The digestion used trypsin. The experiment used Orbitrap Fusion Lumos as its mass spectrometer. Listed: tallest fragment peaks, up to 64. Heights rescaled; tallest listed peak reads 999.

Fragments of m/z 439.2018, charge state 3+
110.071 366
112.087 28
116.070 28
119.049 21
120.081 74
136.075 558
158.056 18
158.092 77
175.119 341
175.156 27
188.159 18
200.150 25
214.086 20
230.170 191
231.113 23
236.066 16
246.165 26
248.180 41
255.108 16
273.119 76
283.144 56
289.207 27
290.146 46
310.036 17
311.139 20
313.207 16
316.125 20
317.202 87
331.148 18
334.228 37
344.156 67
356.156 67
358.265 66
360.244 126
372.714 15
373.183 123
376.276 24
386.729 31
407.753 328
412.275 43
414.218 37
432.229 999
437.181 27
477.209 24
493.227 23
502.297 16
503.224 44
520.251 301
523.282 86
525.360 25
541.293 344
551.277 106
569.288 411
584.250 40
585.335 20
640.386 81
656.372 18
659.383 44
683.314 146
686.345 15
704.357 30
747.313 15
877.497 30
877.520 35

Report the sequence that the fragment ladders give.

At charge 3+, a precursor m/z of 439.2018 gives a neutral mass of 1314.584 Da.

y series (read from the C-terminus; start 19.018, water plus a proton):
y1 175.119: +156.101 = R
y2 290.146: +115.027 = D
y3 437.181: +147.035 = M(+15.99)
y4 584.250: +147.069 = F
y5 747.313: +163.063 = Y
The last y ion falls 568.28 short of MH+, which corresponds to residues not identified by this step

b series, read from the N-terminus, beginning at a proton (1.007):
b1 317.202: +316.195 = S with the terminal +229.16
b2 432.229: +115.027 = D
b3 569.288: +137.059 = H

[+229.1629]-SDHYFM[+15.9949]DR, calculated mass 1314.587 Da, is the peptide that was matched.

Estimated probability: 0.99
Ion assignments:
110.071	immonium H
112.087	immonium R-NH3
120.081	immonium F
136.075	immonium Y
158.092	y1-NH3
175.119	y1
230.170	intact tag
273.119	y2-NH3
283.144	int YF-CO
289.207	a1
290.146	y2
311.139	int YF
317.202	b1
373.183	y3-CH4SO
414.218	b2-H2O
432.229	b2
437.181	y3
520.251	y4-CH4SO
541.293	a3
551.277	b3-H2O
569.288	b3
584.250	y4
683.314	y5-CH4SO
747.313	y5